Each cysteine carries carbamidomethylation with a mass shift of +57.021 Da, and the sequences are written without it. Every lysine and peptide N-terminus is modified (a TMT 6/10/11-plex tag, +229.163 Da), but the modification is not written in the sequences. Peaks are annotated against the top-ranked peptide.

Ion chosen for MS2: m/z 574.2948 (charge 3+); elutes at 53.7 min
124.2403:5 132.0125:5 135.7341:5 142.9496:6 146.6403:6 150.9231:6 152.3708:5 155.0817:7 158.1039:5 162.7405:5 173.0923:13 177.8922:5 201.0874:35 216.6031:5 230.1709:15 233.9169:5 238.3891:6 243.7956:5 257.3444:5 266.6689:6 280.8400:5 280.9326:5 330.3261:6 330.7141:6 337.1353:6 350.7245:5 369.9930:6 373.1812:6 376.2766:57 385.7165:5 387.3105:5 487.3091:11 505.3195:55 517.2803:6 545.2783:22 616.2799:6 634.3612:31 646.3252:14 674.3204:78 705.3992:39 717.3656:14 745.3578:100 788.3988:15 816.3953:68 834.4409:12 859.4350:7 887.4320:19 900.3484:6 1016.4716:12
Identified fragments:
y1 +K: 376.28
y2 +E: 505.32
y3 +E: 634.36
y4 +A: 705.40
y5 +E: 834.44
b3 +EGE: 545.28
b4 +E: 674.32
b5 +A: 745.36
b6 +A: 816.40
b7 +A: 887.43
b8 +E: 1016.47
y2-H2O: 487.31
a3: 517.28
a4: 646.33
a5: 717.37
a6: 788.40
a7: 859.44
internal EA-CO: 173.09
internal EA: 201.09
cleaved tag: 230.17
Hits:
1) EGEEAAAEAEEK, probability 0.99
Formula: C66[13C]8H119N15[15N]2O29 | Calculated mass: 1719.8569 Da | Share of listed intensity explained: 80% | Cleavages seen: 9 of 11 | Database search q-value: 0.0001 | Protein: Protein flightless-1 homolog (Flii, Q9JJ28) | Residues: 965-976 | Precursor neutral mass: 1719.863 Da | Stretches of unproven order: E1-E3

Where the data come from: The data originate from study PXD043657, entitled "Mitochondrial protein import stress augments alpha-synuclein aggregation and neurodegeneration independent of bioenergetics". The sample was obtained from Mus musculus. Conditions of this sample: material: spinal cord, Triton X-100 insoluble fraction; extract: 0.5% Triton X-100 insoluble fraction. Protein cleavage by trypsin. The experiment used Orbitrap Fusion Lumos as its mass spectrometer.